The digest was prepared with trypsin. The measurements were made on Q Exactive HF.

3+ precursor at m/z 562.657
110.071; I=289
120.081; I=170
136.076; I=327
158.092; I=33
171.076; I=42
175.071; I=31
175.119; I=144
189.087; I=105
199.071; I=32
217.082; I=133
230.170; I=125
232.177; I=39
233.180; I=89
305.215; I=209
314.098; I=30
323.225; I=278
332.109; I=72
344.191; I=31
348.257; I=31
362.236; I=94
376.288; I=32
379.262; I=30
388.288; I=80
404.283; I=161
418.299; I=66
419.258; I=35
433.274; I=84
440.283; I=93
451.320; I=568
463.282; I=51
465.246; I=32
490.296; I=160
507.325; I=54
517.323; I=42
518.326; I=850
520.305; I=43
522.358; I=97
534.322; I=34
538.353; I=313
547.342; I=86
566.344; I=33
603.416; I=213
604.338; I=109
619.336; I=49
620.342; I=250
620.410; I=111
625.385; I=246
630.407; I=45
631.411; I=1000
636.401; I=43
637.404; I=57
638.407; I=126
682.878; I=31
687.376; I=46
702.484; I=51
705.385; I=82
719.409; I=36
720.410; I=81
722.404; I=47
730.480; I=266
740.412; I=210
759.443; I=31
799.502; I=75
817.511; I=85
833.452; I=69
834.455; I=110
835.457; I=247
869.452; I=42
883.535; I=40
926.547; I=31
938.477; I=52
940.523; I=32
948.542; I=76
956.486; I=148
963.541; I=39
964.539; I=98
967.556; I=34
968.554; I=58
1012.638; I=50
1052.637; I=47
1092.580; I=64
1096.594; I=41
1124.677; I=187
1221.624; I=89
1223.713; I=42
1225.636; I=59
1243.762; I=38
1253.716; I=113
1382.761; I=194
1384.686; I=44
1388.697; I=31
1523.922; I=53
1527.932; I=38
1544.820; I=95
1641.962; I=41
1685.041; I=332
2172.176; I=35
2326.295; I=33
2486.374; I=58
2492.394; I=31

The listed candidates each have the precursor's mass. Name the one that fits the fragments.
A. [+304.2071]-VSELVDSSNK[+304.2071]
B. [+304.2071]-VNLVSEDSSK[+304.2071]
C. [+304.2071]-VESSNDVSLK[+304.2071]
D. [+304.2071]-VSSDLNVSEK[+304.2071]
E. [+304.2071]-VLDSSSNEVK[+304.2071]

Candidate B, [+304.2071]-VNLVSEDSSK[+304.2071].

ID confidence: 0.99
Annotated peaks: [(305.215, "whole tag"), (314.098, "internal SED-H2O"), (332.109, "internal SED"), (376.288, "a1"), (404.283, "b1"), (451.320, "y1"), (518.326, "b2"), (538.353, "y2"), (603.416, "a3"), (625.385, "y3"), (631.411, "b3"), (702.484, "a4"), (722.404, "y4-H2O"), (730.480, "b4"), (740.412, "y4"), (799.502, "b5-H2O"), (817.511, "b5"), (869.452, "y5"), (938.477, "y6-H2O"), (956.486, "y6")]